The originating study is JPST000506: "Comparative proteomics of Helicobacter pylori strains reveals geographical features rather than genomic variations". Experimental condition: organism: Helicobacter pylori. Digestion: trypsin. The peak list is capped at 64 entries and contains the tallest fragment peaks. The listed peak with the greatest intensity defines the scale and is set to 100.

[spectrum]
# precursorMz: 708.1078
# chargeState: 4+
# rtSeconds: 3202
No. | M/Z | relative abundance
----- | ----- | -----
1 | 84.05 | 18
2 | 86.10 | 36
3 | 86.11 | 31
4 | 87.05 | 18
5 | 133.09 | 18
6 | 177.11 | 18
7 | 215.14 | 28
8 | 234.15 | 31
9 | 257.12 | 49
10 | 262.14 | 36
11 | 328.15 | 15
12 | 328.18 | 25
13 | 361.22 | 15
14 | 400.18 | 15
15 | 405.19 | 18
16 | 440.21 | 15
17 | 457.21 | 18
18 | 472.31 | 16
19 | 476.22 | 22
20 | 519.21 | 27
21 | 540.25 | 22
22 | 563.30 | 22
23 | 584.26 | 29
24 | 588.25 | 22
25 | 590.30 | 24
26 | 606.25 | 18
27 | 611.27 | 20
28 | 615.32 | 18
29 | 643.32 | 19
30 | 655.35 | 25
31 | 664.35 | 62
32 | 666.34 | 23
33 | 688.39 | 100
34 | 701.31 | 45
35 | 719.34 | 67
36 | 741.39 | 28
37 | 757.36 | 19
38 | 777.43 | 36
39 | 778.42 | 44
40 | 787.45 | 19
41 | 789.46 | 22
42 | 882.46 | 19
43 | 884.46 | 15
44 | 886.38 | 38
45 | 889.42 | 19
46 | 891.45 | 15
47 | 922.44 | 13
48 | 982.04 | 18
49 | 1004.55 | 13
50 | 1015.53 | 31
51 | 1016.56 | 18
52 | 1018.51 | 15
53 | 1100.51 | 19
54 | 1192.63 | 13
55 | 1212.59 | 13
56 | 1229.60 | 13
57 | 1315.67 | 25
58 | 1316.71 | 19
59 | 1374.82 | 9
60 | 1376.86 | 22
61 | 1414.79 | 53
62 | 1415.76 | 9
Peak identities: [(262.14, "y2"), (688.39, "y6"), (787.45, "y7"), (1015.53, "y9"), (1315.67, "y12"), (519.21, "b4"), (606.25, "b5"), (719.34, "b6"), (884.46, "y8-NH3"), (701.31, "b6-H2O"), (328.18, "int(VLD)"), (86.10, "imm(L/I)")]
Putative peptide: [Carbamidomethyl]-AQFDSLIGNANNLVSNVNNVVLDVDK - 40%; else something unlisted - 60%